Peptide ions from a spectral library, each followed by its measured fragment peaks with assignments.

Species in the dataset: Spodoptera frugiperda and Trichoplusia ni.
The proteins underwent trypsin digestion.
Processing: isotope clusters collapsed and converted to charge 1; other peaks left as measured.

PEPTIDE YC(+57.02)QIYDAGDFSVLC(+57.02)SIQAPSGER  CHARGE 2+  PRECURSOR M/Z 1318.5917
110.071 : 3
120.081 : 6 <imm. F>
129.066 : 3 <internal AG>
129.103 : 5
133.043 : 5 <imm. C(cam)>
136.076 : 31 <imm. Y>
147.113 : 6
175.119 : 21 <y1>
178.064 : 4
181.097 : 17
187.108 : 3 <internal SV>
196.144 : 4
197.129 : 4
203.118 : 3
212.103 : 2
214.155 : 10 <internal QI-CO>
226.082 : 2
233.092 : 4
242.150 : 8 <internal QI>
244.093 : 3 <internal DAG>
245.076 : 3
246.181 : 7
272.070 : 2
277.156 : 3 <internal IY>
279.096 : 5 <internal YD>
289.097 : 31 <internal C(+57.02)Q>
296.108 : 6 <a2>
307.074 : 6
324.101 : 52 <b2>
339.166 : 4
341.129 : 5
350.134 : 4 <internal YDA>
355.125 : 6
358.159 : 3
359.193 : 3
361.148 : 15
361.187 : 3 <y3>
385.154 : 4
388.186 : 3
402.180 : 16 <internal C(+57.02)QI>
405.210 : 3 <internal QIY>
426.198 : 10
448.214 : 4 <y4>
452.160 : 61 <b3>
454.195 : 19
476.178 : 4
478.183 : 3
502.227 : 4
503.212 : 4
508.279 : 5
520.230 : 8
522.186 : 4
528.242 : 11 <y5-NH3>
537.248 : 11 <a4>
545.268 : 100 <y5>
548.215 : 4 <b4-NH3>
565.242 : 19 <b4>
569.215 : 12
574.253 : 2
591.270 : 2
599.281 : 3 <y6-NH3>
615.226 : 2
616.306 : 46 <y6>
621.359 : 3
635.265 : 2
663.248 : 3
680.270 : 3
683.289 : 3
698.263 : 11
700.313 : 2
726.351 : 3 <y7-H2O>
727.339 : 7 <y7-NH3>
728.322 : 4
731.383 : 2
744.364 : 36 <y7>
750.399 : 3
811.354 : 3
825.317 : 3 <b6-H2O>
843.341 : 3 <b6>
857.448 : 14 <y8>
944.480 : 28 <y9>
1087.486 : 3 <y10-NH3>
1104.510 : 40 <y10>
1217.594 : 54 <y11>
1316.665 : 16 <y12>
1403.691 : 24 <y13>
1405.702 : 4
1550.761 : 32 <y14>
1665.789 : 12 <y15>
1722.800 : 38 <y16>
1793.848 : 24 <y17>
1795.872 : 5
1891.848 : 2 <y18-NH3>
1908.886 : 22 <y18>
2054.922 : 3 <y19-NH3>
2071.951 : 8 <y19>
2073.900 : 5 <b18-H2O>
2074.934 : 2
2184.980 : 2
2186.041 : 2
Estimated confidence: 99%

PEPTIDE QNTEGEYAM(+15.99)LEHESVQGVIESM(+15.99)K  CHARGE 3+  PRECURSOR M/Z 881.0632
110.072 : 65 <imm. H>
120.081 : 30
129.103 : 62 <y1-H2O>
130.087 : 25 <y1-NH3>
136.076 : 47 <imm. Y>
147.113 : 50 <y1>
175.119 : 17
181.061 : 48
187.072 : 20
197.104 : 19
198.060 : 15
198.088 : 71
203.103 : 20
208.072 : 16
209.056 : 20
213.087 : 25
219.113 : 15
225.099 : 59 <b2-H2O>
226.082 : 99 <b2-NH3>
230.150 : 31 <y2-CH4SO>
231.098 : 29
235.075 : 16
243.109 : 71 <b2>
243.134 : 22
264.098 : 20
267.109 : 25
281.125 : 34
294.149 : 48 <y2>
299.136 : 28
309.119 : 59
310.100 : 19
317.182 : 80 <y3-CH4SO>
326.145 : 23 <b3-H2O>
327.130 : 100 <b3-NH3>
344.157 : 23 <b3>
347.172 : 40
363.167 : 17 <y3-H2O>
381.180 : 99 <y3>
393.136 : 15
411.152 : 22
428.221 : 23
438.162 : 53
439.147 : 26
446.226 : 55 <y4-CH4SO>
455.189 : 20 <b4-H2O>
456.173 : 20 <b4-NH3>
492.213 : 22 <y4-H2O>
495.182 : 30
496.171 : 20
510.225 : 64 <y4>
513.195 : 15 <b5-NH3>
559.311 : 52 <y5-CH4SO>
623.309 : 48 <y5>
642.240 : 15 <b6-NH3>
673.292 : 14
715.400 : 51 <y7-CH4SO>
779.400 : 42 <y7>
826.433 : 18
842.914 : 17
843.453 : 29 <y8-CH4SO>
875.370 : 14
891.411 : 14
907.456 : 22 <y8>
945.520 : 17
979.486 : 16
1009.517 : 57
1012.461 : 15
1029.561 : 44 <y10-CH4SO>
1048.440 : 34
1073.513 : 77
1076.492 : 22 <y19-NH3++>
1093.555 : 32 <y10>
1137.515 : 41
1158.602 : 27 <y11-CH4SO>
1200.523 : 18
1222.605 : 23 <y11>
1264.512 : 15 <b11-H2O>
1295.661 : 69 <y12-CH4SO>
1359.652 : 31
1359.662 : 21 <y12>
1401.577 : 15 <b12-H2O>
1424.699 : 15 <y13-CH4SO>
1466.615 : 14
1530.610 : 17 <b13-H2O>
1537.785 : 16 <y14-CH4SO>
1617.647 : 25 <b14-H2O>
1691.866 : 14
1755.862 : 33 <y16-CH4SO>
1819.840 : 14 <y16>
1854.925 : 26
1901.796 : 23 <b17-H2O>
1918.919 : 44 <y17-CH4SO>
1982.920 : 30 <y17>
2040.987 : 36
2104.985 : 66 <y19-CH4SO>
2170.010 : 26
2271.079 : 15
2335.085 : 25 <y21-CH4SO>
2495.169 : 28
2559.164 : 37
Estimated confidence: 99%